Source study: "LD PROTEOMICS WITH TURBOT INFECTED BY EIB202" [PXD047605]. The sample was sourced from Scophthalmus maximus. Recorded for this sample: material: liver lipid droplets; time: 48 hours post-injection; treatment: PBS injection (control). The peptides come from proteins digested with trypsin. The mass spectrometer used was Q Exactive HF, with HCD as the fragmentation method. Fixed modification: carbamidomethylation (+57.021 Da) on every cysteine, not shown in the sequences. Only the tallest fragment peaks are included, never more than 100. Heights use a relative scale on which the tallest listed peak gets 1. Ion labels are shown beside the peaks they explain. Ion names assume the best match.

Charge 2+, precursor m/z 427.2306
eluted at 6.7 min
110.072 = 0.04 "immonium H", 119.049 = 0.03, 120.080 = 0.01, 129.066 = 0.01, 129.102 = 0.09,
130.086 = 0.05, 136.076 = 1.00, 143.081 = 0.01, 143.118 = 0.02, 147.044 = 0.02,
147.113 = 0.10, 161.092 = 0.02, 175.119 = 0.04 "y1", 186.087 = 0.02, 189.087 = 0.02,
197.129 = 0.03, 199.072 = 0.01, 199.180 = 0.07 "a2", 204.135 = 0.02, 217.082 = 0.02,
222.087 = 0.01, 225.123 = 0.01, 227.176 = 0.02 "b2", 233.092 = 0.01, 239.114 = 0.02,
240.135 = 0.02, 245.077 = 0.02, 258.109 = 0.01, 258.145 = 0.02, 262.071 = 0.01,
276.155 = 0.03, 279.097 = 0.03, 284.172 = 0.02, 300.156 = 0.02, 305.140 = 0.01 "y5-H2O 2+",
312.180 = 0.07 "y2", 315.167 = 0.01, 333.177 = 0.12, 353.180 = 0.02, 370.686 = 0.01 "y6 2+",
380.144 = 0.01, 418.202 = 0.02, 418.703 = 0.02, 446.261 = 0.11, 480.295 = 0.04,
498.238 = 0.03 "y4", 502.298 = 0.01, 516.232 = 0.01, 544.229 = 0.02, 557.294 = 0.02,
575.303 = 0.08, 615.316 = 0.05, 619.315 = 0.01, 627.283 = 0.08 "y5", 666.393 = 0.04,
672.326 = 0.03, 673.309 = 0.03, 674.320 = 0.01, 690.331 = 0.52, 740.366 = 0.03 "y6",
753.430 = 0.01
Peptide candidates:
  LLEADHR: strong
PTMs: none
Molecular formula: C36H60N12O12
Precursor mass error: +1.5 ppm
Matched intensity: 12%
Backbone bonds with an ion: 5 of 6
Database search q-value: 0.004
Measured neutral mass: 852.447 Da
Order taken from the database: A4-D5